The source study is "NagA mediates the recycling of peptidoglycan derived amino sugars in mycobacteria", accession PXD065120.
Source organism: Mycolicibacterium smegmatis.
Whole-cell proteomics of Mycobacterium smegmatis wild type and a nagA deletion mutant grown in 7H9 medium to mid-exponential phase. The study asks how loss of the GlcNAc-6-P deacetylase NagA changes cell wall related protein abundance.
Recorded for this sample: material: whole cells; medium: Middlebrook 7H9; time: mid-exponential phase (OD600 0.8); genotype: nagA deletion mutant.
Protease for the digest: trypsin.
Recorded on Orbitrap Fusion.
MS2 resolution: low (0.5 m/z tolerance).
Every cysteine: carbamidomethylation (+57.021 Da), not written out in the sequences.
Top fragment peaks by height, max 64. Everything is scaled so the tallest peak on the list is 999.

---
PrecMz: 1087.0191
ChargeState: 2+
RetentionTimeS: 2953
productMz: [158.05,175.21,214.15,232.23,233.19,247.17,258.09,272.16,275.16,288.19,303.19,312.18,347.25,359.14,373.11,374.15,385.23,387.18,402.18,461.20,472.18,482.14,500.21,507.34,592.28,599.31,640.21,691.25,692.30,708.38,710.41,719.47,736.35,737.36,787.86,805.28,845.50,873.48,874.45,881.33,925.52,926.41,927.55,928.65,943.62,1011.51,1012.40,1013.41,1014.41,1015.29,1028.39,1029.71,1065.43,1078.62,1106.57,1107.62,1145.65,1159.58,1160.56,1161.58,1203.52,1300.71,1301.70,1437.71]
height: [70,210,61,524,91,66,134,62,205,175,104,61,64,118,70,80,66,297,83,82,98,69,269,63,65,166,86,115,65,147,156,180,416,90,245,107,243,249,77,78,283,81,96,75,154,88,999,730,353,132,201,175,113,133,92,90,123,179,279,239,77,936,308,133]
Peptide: DGDVLVHHPYDSFSTTVQR 99%
Precursor error: +0.0 ppm
Intensity explained: 48%
Protein's organism: Mycolicibacterium smegmatis
Neutral mass: 2172.024 Da
Order not fixed by the main ion series: G2-D3, Y10-D11, S12-T16
Explained peaks:
y11: 1300.71
b7: 736.35
y11 isotope: 1301.70
b4: 387.18
y8: 925.52
b5: 500.21
b8: 873.48
y13 2+: 787.86
a8: 845.50
y1: 175.21
y12 2+: 719.47
y18 2+: 1029.71
b3: 288.19
b6: 599.31
y12-H2O 2+: 710.41
y16 2+: 943.62
a7: 708.38
y12: 1437.71
a4: 359.14
y2: 303.19
b7 isotope: 737.36
y3: 402.18
y8 isotope: 926.41
y10: 1203.52
b8 isotope: 874.45
y1-NH3: 158.05
b5-H2O: 482.14
y3-NH3: 385.23